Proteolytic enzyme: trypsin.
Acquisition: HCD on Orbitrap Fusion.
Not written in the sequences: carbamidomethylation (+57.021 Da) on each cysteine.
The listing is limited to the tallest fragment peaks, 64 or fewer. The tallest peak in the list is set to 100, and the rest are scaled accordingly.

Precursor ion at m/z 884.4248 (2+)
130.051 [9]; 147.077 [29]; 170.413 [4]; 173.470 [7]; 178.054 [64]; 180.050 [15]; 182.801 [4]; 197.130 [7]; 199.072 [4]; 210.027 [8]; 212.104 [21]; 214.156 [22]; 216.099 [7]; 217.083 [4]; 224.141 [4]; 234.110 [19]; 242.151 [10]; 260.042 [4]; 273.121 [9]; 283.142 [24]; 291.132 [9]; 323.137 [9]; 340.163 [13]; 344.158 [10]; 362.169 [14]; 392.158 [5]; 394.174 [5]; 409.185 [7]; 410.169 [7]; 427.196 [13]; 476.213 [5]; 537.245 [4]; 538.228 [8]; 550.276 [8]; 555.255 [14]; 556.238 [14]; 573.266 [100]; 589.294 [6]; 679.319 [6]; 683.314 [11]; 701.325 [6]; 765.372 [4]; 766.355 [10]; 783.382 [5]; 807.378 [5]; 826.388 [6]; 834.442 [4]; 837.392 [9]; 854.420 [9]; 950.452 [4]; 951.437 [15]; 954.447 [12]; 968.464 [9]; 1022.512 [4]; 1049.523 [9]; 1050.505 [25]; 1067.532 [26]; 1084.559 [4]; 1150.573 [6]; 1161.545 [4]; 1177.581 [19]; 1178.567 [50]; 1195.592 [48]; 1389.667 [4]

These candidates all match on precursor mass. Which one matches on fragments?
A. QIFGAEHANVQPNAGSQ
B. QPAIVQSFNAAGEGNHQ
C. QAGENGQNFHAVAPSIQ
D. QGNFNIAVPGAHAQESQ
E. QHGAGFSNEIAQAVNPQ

Option A. Matched b and y ions per candidate: 13 for A, 1 for B, 1 for C, 2 for D and 1 for E.

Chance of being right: 0.99
Ion assignments:
mz,ion
573.266,y6
1178.567,b11-NH3
1195.592,b11
147.077,y1
1067.532,b10
1050.505,b10-NH3
283.142,PNA internal
214.156,a2
212.104,PN internal
1177.581,b11-H2O
234.110,y2
951.437,b9-NH3
362.169,y4
555.255,y6-H2O
556.238,y6-NH3
427.196,PNAGS internal
340.163,QPN internal
683.314,y7-H2O
242.151,b2
766.355,b7-NH3
344.158,y4-H2O
968.464,b9
854.420,b8
291.132,y3
130.051,y1-NH3
837.392,b8-NH3
273.121,y3-H2O
1049.523,b10-H2O
216.099,y2-H2O
409.185,AEHA internal
589.294,b11-H2O++
701.325,y7
783.382,b7
476.213,y5
950.452,b9-H2O
765.372,b7-H2O
1389.667,b13-NH3
217.083,y2-NH3
224.141,b2-H2O